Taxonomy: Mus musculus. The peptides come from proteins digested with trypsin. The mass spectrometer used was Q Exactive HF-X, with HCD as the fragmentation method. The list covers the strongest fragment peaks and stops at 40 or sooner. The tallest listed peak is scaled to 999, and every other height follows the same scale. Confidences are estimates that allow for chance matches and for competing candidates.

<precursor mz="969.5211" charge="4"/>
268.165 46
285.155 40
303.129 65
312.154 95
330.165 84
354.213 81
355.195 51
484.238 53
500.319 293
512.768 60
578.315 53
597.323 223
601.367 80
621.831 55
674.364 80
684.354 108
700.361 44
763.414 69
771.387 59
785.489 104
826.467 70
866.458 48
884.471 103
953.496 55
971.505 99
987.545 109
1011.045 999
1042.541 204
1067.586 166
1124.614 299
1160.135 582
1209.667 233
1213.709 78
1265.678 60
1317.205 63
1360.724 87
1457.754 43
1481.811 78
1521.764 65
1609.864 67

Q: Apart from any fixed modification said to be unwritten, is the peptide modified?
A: The answer is no.

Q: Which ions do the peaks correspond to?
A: internal PGL (268.17), internal VAN (285.16), internal SSQ (303.13), b3-18 (312.15), b3 (330.17), internal PQK (354.21), internal PGLS (355.20), b5 (484.24), y4 (500.32), b6 (597.32), y5 (601.37), y18^3 (674.36), b7 (684.35), b8 (771.39), y7 (785.49), b9-18 (866.46), b9 (884.47), b10-18 (953.50), b10 (971.51), y9 (987.55), y18^2 (1011.05), b11 (1042.54), y19^2 (1067.59), y20^2 (1124.61), y21^2 (1160.14), y22^2 (1209.67), y11 (1213.71), y24^2 (1317.21), y25^2 (1360.72), b15 (1457.75), y13 (1481.81), y14 (1609.86)

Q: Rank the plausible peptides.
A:
#1 LTDPGLSSLSALSSQVANLPNTVQHMLLSDALTPQKK, 0.99

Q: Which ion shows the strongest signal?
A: The annotation at m/z 1011.045 is y18^2, which stands for the last 18 residues (PNTVQHMLLSDALTPQKK), charge 2+.

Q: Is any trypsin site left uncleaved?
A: Yes, 1: after K36.

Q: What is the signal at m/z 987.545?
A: m/z 987.545 represents y9, namely the last 9 residues (SDALTPQKK), charge 1+.

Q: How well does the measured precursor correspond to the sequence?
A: That is an error of +1.1 ppm, since the calculated m/z is 969.5200.